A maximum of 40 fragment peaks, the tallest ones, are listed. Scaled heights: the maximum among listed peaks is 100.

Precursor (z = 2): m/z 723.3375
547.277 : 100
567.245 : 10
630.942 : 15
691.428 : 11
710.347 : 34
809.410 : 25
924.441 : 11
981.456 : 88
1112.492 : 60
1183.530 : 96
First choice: VYAMGDVYPESSK - 0.99
PTMs: none
Molecular formula: C64H96N14O22S
Cleavages seen: 7 of 12
Measured neutral mass: 1444.660 Da
Assigned peaks:
| m/z | ion |
|---|---|
| 547.277 | y5 |
| 710.347 | y6 |
| 809.410 | y7 |
| 924.441 | y8 |
| 981.456 | y9 |
| 1112.492 | y10 |
| 1183.530 | y11 |

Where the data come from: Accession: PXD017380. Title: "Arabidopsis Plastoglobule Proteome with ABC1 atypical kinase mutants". This sample is of Arabidopsis thaliana origin. Recorded for this sample: strain: Col-0; time: 2.5 weeks growth; medium: soil, 16 hour photoperiod. Enzymatic digestion was performed using trypsin. The experiment used Q Exactive as its mass spectrometer.